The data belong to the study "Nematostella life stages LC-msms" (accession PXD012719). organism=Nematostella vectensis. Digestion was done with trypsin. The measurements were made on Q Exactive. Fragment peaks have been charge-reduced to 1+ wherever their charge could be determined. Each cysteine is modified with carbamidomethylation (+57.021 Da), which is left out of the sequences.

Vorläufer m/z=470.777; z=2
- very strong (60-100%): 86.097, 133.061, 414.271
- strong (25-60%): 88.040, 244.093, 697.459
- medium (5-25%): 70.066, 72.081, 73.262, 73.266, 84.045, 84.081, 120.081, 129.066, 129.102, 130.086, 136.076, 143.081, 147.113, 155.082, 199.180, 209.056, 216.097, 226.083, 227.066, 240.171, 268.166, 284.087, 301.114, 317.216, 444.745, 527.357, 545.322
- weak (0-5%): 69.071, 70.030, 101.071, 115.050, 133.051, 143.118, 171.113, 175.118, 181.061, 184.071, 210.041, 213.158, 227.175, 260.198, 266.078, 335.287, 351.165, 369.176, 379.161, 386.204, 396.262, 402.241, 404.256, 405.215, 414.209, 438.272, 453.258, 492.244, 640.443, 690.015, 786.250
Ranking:
#1 DQGIIPGIK, 0.99
Molecular formula: C42H73N11O13; Share of listed intensity explained: 64%; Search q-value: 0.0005; Species: Nematostella vectensis; Order not shown by the fragments: D1-Q2
What each peak is: 147.113 y_1, 260.198 y_2, 317.216 y_3, 414.271 y_4, 527.357 y_5, 640.443 y_6, 697.459 y_7, 244.093 b_2, 301.114 b_3, 129.102 y_1-H2O, 130.086 y_1-NH3, 396.262 y_4-H2O, 226.083 b_2-H2O, 227.066 b_2-NH3, 284.087 b_3-NH3, 88.040 a_1, 216.097 a_2, 143.118 int GI-CO, 155.082 int PG, 171.113 int GI, 199.180 int II-CO, 227.175 int II, 268.166 int IPG, 70.066 immonium P, 84.045 immonium Q-NH3, 84.081 immonium K-NH3, 86.097 immonium L/I, 101.071 immonium Q